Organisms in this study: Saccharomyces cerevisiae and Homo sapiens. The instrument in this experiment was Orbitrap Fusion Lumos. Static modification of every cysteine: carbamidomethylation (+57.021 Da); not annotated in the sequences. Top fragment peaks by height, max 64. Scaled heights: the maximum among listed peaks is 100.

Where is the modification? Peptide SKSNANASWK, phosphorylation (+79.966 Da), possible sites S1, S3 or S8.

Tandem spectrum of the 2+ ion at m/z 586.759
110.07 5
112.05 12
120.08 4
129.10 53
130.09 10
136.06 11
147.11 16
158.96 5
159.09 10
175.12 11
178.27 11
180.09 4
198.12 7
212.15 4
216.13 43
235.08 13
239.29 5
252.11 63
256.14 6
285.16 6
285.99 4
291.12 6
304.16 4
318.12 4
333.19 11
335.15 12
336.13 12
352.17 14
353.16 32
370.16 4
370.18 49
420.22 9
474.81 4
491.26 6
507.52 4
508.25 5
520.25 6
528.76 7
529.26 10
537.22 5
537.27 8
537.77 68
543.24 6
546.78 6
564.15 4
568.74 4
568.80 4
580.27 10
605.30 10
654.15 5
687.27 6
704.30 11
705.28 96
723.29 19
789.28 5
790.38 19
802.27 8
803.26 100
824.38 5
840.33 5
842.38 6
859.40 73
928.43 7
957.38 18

Supporting ion data: b2 at 216.13, y9++ at 543.24 and y8 at 957.38. Fit: S3, not S1. Placement on S3 fits y3 at 420.22, y5 at 605.30 and y7 at 790.38; placement on S8 does not. The modification sits at S3, so the peptide is SKS(ph)NANASWK.

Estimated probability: 99%
Peak labels:
ion	m/z
y8-H3PO4	859.40
prec-H3PO4++	537.77
y1-H2O	129.10
b2	216.13
y7	790.38
y8	957.38
y1	147.11
y2	333.19
y1-NH3	130.09
y5	605.30
imm W	159.09
y3	420.22
b9-H3PO4	928.43
b2-H2O	198.12
y9++	543.24
b3-H3PO4	285.16
y4	491.26
b8	840.33